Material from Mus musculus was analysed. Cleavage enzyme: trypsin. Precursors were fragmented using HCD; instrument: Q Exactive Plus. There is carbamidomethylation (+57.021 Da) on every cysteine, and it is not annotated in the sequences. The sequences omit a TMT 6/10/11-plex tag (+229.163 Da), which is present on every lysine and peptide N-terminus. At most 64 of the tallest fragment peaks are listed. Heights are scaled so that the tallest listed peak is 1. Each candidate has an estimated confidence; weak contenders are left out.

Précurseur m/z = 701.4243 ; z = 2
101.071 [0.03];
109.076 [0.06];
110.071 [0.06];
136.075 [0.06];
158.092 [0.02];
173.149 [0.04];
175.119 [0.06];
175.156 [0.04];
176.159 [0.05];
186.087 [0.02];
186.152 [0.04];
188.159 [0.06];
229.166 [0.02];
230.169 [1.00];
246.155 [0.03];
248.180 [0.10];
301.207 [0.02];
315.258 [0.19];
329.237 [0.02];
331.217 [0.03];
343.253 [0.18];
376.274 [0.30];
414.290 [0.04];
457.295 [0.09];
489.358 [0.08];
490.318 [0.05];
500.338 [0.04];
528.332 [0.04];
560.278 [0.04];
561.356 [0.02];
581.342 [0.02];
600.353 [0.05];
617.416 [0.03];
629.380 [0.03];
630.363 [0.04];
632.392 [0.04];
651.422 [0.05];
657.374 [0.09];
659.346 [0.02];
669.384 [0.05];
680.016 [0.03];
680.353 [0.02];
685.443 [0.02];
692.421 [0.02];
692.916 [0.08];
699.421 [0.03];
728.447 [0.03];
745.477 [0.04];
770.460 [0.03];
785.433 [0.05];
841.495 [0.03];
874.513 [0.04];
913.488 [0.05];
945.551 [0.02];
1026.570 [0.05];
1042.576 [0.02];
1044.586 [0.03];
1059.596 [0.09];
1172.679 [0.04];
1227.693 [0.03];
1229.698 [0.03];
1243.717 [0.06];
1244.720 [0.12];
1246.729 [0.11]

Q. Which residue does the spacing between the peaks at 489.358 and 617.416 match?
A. The two peaks differ by 128.058; this matches glutamine (Q), residue mass 128.059.

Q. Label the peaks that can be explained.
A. 376.27 [y1]; 489.36 [y2]; 617.42 [y3]; 745.48 [y4]; 874.51 [y5]; 945.55 [y6]; 1059.60 [y7]; 343.25 [b1]; 457.30 [b2]; 528.33 [b3]; 657.37 [b4]; 785.43 [b5]; 913.49 [b6]; 1026.57 [b7]; 728.45 [y4-NH3]; 1042.58 [y7-NH3]; 315.26 [a1]; 500.34 [a3]; 629.38 [a4]; 692.42 [precursor-H2O 2+]; 692.92 [precursor-NH3 2+]; 101.07 [imm Q]; 230.17 [intact tag]

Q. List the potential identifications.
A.
  INAEQQLK	0.99

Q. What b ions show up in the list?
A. b1, b2, b3, b4, b5, b6 and b7.

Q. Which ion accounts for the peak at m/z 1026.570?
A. The m/z 1026.570 peak is b7, meaning the first 7 residues (INAEQQL), charge 1+.